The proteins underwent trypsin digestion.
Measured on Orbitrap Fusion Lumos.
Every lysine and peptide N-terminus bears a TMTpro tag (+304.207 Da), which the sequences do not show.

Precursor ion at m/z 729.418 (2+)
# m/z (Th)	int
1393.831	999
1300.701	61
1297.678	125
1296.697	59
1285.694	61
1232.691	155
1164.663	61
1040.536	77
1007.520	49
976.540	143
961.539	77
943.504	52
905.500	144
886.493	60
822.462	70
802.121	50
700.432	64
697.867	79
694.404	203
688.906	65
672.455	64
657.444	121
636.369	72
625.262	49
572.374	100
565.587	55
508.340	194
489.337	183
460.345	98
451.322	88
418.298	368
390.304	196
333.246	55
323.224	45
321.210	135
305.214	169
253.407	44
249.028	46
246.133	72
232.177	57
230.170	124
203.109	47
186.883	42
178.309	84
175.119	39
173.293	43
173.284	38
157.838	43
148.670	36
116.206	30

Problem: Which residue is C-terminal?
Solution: K = lysine.

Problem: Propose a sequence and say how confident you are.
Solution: IAM(+15.99)QGEGK
Match probability: 99%

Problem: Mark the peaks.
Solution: y1 451.322, y2 508.340, y4 694.404, y5 822.462, y7 1040.536, b1 418.298, b2 489.337, b3 636.369, b7 1007.520, y6-CH4SO 905.500, y7-CH4SO 976.540, b3-CH4SO 572.374, b4-CH4SO 700.432, b6-CH4SO 886.493, a1 390.304, whole tag 305.214

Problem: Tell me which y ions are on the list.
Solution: y1, y2, y4, y5 and y7.

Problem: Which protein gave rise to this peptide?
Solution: OTU domain-containing protein 7B (Otud7b, B2RUR8), residues 602 to 609.

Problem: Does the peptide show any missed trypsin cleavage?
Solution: Missed cleavages: none.

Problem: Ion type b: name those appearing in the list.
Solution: b1, b2, b3 and b7.